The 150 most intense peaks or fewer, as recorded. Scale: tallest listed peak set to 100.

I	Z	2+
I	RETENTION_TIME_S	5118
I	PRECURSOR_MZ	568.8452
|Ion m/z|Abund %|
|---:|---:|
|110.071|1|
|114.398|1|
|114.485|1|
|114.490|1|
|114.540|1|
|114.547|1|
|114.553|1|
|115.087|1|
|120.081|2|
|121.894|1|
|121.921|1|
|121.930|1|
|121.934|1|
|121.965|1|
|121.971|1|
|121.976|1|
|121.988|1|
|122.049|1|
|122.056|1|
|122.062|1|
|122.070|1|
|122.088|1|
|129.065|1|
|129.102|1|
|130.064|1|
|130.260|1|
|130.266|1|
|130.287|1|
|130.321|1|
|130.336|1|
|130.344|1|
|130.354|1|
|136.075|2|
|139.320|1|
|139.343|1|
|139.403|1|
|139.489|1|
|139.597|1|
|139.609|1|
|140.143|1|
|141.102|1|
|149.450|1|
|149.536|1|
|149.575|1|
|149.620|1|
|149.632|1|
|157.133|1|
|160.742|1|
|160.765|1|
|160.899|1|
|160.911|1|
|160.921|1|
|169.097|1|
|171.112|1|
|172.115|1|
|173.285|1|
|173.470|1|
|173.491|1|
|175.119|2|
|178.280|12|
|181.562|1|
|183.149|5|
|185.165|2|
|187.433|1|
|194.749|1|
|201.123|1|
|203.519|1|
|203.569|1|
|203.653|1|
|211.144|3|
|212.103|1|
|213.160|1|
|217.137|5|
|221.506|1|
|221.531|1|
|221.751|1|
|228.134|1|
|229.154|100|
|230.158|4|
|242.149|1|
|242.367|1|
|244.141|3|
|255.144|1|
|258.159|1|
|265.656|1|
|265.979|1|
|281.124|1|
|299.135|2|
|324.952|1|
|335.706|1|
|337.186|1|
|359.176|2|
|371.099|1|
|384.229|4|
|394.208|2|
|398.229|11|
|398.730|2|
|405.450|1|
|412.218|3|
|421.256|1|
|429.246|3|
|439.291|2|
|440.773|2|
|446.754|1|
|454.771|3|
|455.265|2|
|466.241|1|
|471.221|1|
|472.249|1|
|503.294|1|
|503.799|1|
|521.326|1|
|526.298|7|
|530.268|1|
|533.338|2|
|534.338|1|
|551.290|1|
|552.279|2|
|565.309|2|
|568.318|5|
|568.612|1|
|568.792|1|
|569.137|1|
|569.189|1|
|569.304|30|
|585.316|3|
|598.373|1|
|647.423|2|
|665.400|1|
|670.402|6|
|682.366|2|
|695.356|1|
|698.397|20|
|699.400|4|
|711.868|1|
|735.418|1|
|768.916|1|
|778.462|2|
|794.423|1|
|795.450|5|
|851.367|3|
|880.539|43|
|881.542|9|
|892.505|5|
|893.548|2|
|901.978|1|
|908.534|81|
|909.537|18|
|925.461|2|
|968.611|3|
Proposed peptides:
* SRPPFLPLPL (98%)
Theoretical neutral mass: 1135.6754 Da
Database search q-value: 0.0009
From protein: FYVE, RhoGEF and PH domain-containing protein 5 (FGD5, Q6ZNL6)
Location: 749-758
Measured neutral mass: 1135.676 Da
Termini: one end was not made by the enzyme
Order not shown by the fragments: S1-R2, P3-F5
Annotated peaks:
120.081: imm(F)
211.144: y2-H2O
229.154: y2
230.158: y2 13C
244.141: b2
398.229: b7²⁺
398.730: b7²⁺ 13C
439.291: y4
454.771: b8²⁺
455.265: internal PPFL
503.294: b9²⁺
503.799: b9²⁺ 13C
585.316: b5
665.400: internal PPFLPL
670.402: a6
698.397: b6
699.400: b6 13C
795.450: b7
880.539: a8
881.542: a8 13C
893.548: y8
908.534: b8
909.537: b8 13C

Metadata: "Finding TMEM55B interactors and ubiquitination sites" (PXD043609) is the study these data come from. The biological material was derived from Homo sapiens. Conditions of this sample: strain: U2OS; material: cells; genotype: overexpression of TMEM55B-GFP; extract: GFP immunoprecipitation, gel bands. The digest was prepared with trypsin. For these measurements the instrument was Orbitrap Fusion Lumos and fragmentation was done by HCD.